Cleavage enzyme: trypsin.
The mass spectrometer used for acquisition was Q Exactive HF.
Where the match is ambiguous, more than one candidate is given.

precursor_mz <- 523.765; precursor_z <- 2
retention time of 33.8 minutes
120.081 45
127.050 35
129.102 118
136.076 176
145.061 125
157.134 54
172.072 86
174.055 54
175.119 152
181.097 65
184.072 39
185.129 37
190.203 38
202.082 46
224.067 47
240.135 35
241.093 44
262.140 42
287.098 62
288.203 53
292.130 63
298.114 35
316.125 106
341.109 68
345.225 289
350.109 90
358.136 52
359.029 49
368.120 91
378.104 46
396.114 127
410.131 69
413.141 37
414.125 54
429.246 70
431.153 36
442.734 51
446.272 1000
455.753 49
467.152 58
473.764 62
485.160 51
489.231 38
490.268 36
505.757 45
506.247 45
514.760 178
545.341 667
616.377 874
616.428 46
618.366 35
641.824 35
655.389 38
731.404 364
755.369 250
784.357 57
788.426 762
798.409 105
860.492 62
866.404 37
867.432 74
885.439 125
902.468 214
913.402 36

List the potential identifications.
GSNGDAISGLR
How sure: 0.99

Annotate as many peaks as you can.
b2-H2O at 127.050 | b2 at 145.061 | int. AI-CO at 157.134 | int. NG at 172.072 | y1 at 175.119 | int. SN-H2O at 184.072 | int. AI at 185.129 | int. SN at 202.082 | b3-H2O at 241.093 | int. NGD at 287.098 | y2 at 288.203 | b4-H2O at 298.114 | b4 at 316.125 | y3 at 345.225 | int. NGDA at 358.136 | b5-H2O at 413.141 | b5-NH3 at 414.125 | b5 at 431.153 | y9-H2O^2+ at 442.734 | b6-NH3 at 485.160 | precursor-H2O^2+ at 514.760 | y5 at 545.341 | y6 at 616.377 | y7 at 731.404 | y8 at 788.426 | y9-NH3 at 885.439 | y9 at 902.468

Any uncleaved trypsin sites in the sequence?
It has none.